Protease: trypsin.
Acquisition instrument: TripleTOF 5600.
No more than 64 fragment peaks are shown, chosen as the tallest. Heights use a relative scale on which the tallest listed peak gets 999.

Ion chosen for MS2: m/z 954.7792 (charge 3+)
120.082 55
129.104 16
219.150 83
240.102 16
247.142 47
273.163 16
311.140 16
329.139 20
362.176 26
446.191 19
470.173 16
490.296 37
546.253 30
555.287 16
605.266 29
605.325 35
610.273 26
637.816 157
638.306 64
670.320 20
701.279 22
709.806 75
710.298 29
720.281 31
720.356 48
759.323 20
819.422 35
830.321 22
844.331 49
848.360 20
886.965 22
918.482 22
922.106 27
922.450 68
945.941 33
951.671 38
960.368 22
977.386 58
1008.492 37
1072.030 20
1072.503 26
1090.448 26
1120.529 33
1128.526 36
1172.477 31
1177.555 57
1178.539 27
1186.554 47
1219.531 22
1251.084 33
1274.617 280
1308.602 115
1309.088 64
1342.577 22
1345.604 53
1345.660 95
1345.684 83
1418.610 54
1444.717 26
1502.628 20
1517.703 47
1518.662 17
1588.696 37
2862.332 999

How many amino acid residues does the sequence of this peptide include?
It has 27 residues.

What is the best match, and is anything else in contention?
FVDENDQELEQAVAPGSDVVDDASGKK [99%]

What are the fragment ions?
mz,ion
2862.332,prec
1274.617,y13
637.816,y13(2+)
1308.602,y25(2+)
1345.660,y14
219.150,a2
977.386,b8
1177.555,y12
120.082,imm F
1418.610,b12
720.356,y7
247.142,b2
1186.554,y23(2+)
1517.703,b13
490.296,y5
1588.696,b14
605.325,y6
819.422,y8
1120.529,y11
1251.084,y24(2+)
720.281,b6
605.266,b5
1090.448,b9
362.176,b3
1444.717,y15
960.368,b8-NH3
918.482,y9
830.321,b7-H2O
1219.531,b10
1072.030,y21(2+)

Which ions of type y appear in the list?
y5, y6, y7, y8, y9, y11, y12, y13, y14, y15, y21, y23, y24 and y25.